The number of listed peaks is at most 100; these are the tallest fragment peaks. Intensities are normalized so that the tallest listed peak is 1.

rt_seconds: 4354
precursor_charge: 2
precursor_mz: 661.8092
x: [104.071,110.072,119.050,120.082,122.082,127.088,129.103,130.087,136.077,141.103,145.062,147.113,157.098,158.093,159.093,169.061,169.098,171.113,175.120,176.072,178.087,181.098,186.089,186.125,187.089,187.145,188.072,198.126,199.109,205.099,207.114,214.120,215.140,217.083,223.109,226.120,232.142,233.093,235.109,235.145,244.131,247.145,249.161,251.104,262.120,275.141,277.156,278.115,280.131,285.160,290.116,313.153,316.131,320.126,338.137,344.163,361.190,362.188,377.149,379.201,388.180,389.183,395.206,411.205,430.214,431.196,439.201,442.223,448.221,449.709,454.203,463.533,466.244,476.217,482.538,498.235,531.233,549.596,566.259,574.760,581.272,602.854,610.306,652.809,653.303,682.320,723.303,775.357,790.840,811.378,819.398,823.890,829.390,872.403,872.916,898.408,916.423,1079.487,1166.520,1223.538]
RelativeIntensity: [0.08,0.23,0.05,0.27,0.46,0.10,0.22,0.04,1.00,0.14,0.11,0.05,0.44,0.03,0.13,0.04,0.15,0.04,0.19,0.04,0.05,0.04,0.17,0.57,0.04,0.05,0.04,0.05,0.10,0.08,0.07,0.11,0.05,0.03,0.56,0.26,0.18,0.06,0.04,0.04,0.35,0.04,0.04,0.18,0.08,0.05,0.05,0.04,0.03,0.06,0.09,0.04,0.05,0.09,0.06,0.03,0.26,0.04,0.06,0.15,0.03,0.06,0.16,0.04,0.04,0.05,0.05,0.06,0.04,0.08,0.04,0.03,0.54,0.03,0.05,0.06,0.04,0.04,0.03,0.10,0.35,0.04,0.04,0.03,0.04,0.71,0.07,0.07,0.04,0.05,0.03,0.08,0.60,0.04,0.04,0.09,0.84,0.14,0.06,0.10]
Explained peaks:
y1 +R	175.120
y2 +G	232.142
y3 +Y	395.206
y4 +A	466.244
y5 +D	581.272
y6 +T	682.320
y7 +F	829.390
y8 +S	916.423
y9 +Y	1079.487
y10 +S	1166.520
y11 +G	1223.538
b2 +VG	157.098
b3 +S	244.131
y1-NH3	158.093
y7-H2O	811.378
y8-H2O	898.408
y8-H2O²⁺	449.709
y10-H2O²⁺	574.760
b3-H2O	226.120
b4-H2O	389.183
b5-H2O	476.217
a2	129.103
p-H2O²⁺	652.809
int GS	145.062
int SF-CO	207.114
int TD	217.083
int SY-CO	223.109
int SY-H2O	233.093
int SF	235.109
int SY	251.104
int SYS-H2O	320.126
int SYS	338.137
immonium F	120.082
immonium Y	136.077
First choice: VGSYSFTDAYGR, probability 99%
PTMs: none; Matched intensity: 61%; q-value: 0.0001; Protein: Cuticle protein, putative (IscW_ISCW016307, B7P5Q2); Location: 36-47; Neutral mass: 1321.604 Da

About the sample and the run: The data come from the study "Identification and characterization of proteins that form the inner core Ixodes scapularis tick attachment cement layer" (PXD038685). Organisms in this study: Ixodes scapularis and Oryctolagus cuniculus. Sample conditions: extract: urea protein extract, trypsin digest. Peptides were produced with trypsin as the protease. Which instrument? Q Exactive HF.